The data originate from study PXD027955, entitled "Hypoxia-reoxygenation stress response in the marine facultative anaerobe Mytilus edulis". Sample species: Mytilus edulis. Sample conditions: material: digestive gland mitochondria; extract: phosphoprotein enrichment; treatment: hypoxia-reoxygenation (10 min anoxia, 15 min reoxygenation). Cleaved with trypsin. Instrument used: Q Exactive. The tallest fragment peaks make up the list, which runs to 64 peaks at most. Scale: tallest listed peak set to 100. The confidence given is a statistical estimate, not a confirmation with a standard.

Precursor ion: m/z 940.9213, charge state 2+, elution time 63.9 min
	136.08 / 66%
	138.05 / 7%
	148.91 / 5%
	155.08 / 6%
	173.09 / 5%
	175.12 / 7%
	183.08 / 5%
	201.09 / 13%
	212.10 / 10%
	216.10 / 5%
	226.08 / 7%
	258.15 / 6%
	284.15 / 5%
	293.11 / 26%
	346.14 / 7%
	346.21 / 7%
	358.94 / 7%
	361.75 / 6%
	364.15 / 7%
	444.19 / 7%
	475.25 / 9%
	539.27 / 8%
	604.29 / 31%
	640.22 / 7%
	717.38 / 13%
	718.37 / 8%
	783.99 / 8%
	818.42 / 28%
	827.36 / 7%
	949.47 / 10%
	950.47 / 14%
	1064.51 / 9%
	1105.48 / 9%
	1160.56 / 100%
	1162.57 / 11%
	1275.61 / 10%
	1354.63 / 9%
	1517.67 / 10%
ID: EAYENNPNMTLEEAQK (confidence 0.99)
Elemental formula: C78H121N21O31S | Monoisotopic mass: 1879.8258 Da | Error: +1.2 ppm | Explained intensity: 70% | Cleavages seen: 9 of 15 | From protein: Proteasome subunit beta (MEDL_16952, A0A8S3RB77) | Residues: 195-210 | Species: Mytilus edulis | Precursor neutral mass: 1879.828 Da | Stretches of unproven order: E1-A2, E4-N6, P7-N8, A14-K16
Fragment matches: 136.08 [imm Y], 173.09 [a2], 183.08 [b2-H2O], 201.09 [b2], 212.10 [int(NP)], 258.15 [y2-NH3], 293.11 [int(YE)], 346.14 [b3-H2O], 346.21 [y3], 364.15 [b3], 444.19 [int(PNMT)], 475.25 [y4], 604.29 [y5], 717.38 [y6], 818.42 [y7], 949.47 [y8], 1160.56 [y10], 1517.67 [y13]